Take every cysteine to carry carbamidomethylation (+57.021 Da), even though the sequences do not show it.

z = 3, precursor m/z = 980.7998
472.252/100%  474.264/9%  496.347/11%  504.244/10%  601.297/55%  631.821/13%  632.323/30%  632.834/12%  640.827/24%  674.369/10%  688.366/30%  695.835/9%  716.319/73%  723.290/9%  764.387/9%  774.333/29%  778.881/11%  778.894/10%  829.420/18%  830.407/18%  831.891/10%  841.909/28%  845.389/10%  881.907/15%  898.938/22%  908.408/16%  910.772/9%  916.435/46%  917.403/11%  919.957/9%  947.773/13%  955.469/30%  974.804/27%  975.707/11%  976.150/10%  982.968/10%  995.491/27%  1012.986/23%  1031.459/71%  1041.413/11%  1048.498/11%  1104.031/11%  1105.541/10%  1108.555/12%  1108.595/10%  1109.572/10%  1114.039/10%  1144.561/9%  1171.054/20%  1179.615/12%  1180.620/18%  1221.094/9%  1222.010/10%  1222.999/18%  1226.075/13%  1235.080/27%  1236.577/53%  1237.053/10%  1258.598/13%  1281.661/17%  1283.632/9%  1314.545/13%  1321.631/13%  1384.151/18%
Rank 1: YPNKYESIIATLCENLDSLDEPEAR (0.98)
Molecular formula: C127H198N32O46S
Mass error: -2.8 ppm
Intensity explained: 61%
Bonds covered: 14 of 24
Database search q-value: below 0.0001
Residues the ladder does not order: Y1-N3, K4-I8, C13-E14, P22-R25
Peak labels:
472.252/100%(y4)  474.264/9%(unknown)  496.347/11%(unknown)  504.244/10%(unknown)  601.297/55%(y5)  631.821/13%(b11-H2O++)  632.323/30%(b11-NH3++)  632.834/12%(unknown)  640.827/24%(b11++)  674.369/10%(unknown)  688.366/30%(b12-H2O++)  695.835/9%(unknown)  716.319/73%(y6)  723.290/9%(unknown)  764.387/9%(unknown)  774.333/29%(y13++)  778.881/11%(unknown)  778.894/10%(unknown)  829.420/18%(y7)  830.407/18%(unknown)  831.891/10%(unknown)  841.909/28%(b14++)  845.389/10%(unknown)  881.907/15%(unknown)  898.938/22%(b15++)  908.408/16%(y16-NH3++)  910.772/9%(unknown)  916.435/46%(y8)  917.403/11%(unknown)  919.957/9%(unknown)  947.773/13%(unknown)  955.469/30%(b16++)  974.804/27%(precursor-H2O+++)  975.707/11%(unknown)  976.150/10%(unknown)  982.968/10%(unknown)  995.491/27%(b8)  1012.986/23%(b17++)  1031.459/71%(y9)  1041.413/11%(unknown)  1048.498/11%(unknown)  1104.031/11%(b19-H2O++)  1105.541/10%(unknown)  1108.555/12%(b9)  1108.595/10%(unknown)  1109.572/10%(unknown)  1114.039/10%(unknown)  1144.561/9%(y10)  1171.054/20%(unknown)  1179.615/12%(b10)  1180.620/18%(unknown)  1221.094/9%(unknown)  1222.010/10%(unknown)  1222.999/18%(unknown)  1226.075/13%(b21-H2O++)  1235.080/27%(b21++)  1236.577/53%(unknown)  1237.053/10%(unknown)  1258.598/13%(y11)  1281.661/17%(unknown)  1283.632/9%(y22++)  1314.545/13%(unknown)  1321.631/13%(unknown)  1384.151/18%(unknown)

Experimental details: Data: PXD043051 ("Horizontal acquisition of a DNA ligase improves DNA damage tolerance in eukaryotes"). The specimen is from Adineta vaga. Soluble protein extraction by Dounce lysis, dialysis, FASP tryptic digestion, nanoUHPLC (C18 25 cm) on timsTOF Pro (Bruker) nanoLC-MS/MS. Sample conditions: material: whole animal soluble protein extract. Peptides were generated by digestion with trypsin. MS used: timsTOF Pro.